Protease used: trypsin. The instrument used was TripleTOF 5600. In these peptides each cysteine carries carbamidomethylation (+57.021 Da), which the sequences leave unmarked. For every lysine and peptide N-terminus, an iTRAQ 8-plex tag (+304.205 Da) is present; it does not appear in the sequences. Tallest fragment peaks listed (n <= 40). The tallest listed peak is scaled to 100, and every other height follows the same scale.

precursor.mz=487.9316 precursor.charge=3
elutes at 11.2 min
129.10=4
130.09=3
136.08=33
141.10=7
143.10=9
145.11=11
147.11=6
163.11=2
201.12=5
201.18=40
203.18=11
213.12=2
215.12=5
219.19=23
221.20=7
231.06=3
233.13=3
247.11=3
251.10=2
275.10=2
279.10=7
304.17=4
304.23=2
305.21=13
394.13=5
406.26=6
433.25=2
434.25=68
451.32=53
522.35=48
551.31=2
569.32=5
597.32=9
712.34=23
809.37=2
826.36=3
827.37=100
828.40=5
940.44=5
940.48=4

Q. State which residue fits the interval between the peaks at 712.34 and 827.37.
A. The distance between the peaks is 115.03, which fits the residue mass of aspartate (D), 115.03.

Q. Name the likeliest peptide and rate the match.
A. EYDDLAK (0.99)

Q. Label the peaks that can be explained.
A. {"451.32": "y1 +K", "522.35": "y2 +A", "433.25": "y5++ +DDL", "434.25": "b1 +E", "597.32": "b2 +Y", "712.34": "b3 +D", "827.37": "b4 +D", "406.26": "a1", "569.32": "a2", "231.06": "int(DD)", "279.10": "int(YD)", "136.08": "imm. Y", "305.21": "whole tag"}

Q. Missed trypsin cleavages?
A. None.

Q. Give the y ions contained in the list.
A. y1, y2 and y5.